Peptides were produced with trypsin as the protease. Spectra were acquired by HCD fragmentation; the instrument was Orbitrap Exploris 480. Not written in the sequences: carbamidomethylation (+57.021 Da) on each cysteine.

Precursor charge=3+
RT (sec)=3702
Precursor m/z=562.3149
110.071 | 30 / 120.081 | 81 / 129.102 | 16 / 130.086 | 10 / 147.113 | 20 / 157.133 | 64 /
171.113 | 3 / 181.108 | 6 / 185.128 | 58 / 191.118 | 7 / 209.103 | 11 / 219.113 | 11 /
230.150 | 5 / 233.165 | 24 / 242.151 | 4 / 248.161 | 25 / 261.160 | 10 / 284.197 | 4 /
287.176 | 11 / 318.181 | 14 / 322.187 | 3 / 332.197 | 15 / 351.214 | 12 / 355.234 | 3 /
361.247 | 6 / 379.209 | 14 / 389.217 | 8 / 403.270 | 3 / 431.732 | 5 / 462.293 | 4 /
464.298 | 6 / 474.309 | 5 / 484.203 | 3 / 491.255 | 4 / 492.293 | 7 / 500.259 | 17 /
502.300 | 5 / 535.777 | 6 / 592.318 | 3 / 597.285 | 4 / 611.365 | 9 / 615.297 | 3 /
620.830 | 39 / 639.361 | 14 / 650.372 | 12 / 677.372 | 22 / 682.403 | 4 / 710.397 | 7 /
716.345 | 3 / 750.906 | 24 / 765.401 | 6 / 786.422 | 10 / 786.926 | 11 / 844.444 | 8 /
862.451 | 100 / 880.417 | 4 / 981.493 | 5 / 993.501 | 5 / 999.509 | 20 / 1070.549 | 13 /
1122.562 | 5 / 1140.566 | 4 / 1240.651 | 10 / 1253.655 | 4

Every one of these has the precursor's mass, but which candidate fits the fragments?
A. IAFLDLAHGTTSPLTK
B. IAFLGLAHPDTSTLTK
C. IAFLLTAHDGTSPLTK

IAFLGLAHPDTSTLTK, labeled B.

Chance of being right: 0.99
Interpreted peaks: 110.071 (immonium H); 120.081 (immonium F); 129.102 (y1-H2O); 130.086 (y1-NH3); 147.113 (y1); 157.133 (a2); 171.113 (int LG); 181.108 (int AH-CO); 185.128 (b2); 191.118 (int AF-CO); 209.103 (int AH); 219.113 (int AF); 230.150 (y2-H2O); 233.165 (int FL-CO); 242.151 (int GLA); 248.161 (y2); 261.160 (int FL); 284.197 (int LGL); 318.181 (int FLG); 322.187 (int LAH); 332.197 (b3); 355.234 (int LGLA); 361.247 (y3); 379.209 (int GLAH); 389.217 (int AFLG); 431.732 (y8++); 462.293 (y4); 474.309 (a5); 491.255 (y9-H2O++); 500.259 (y9++); 502.300 (b5); 535.777 (y10++); 592.318 (y11++); 615.297 (int PDTSTL); 620.830 (y12++); 650.372 (y6); 677.372 (y13++); 750.906 (y14++); 765.401 (y7); 786.422 (y15++); 786.926 (y15++ isotope); 844.444 (y8-H2O); 862.451 (y8); 981.493 (y9-H2O); 999.509 (y9); 1070.549 (y10); 1240.651 (y12)